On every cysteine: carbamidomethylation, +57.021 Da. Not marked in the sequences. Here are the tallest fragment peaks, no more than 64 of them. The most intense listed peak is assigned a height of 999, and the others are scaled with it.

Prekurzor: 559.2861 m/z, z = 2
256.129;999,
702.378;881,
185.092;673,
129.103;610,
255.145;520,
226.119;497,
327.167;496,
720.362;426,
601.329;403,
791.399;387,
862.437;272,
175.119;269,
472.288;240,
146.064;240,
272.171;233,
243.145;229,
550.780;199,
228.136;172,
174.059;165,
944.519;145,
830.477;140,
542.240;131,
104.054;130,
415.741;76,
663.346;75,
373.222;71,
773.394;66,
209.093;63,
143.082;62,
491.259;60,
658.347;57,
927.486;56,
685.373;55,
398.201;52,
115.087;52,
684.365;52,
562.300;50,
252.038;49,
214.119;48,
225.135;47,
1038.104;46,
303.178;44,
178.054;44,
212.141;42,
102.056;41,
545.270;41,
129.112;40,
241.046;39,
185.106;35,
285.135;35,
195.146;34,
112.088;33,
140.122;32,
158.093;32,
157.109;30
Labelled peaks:
y1: 175.119
y2: 272.171
y3: 373.222
y4: 472.288
y5: 601.329
y6: 702.378
y7: 830.477
y7++: 415.741
y8: 944.519
b1: 174.059
y1-H2O: 157.109
y1-NH3: 158.093
y2-NH3: 255.145
y4-NH3++: 228.136
y6-H2O: 684.365
y8-NH3: 927.486
a1: 146.064
precursor-NH3++: 550.780
NK internal: 243.145
imm E: 102.056
imm M: 104.054
imm R-NH3: 112.088
Sequence: (ac)-MNKTEVTPR
Chance of being right: 99%
Modified residues: acetylation on the N-terminus
Calculated monoisotopic mass: 1116.5597 Da
Intensity explained: 43%
Species: Homo sapiens

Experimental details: This one is from Homo sapiens. Experimental condition: material: ejaculated spermatozoa. Fragmentation was done with HCD.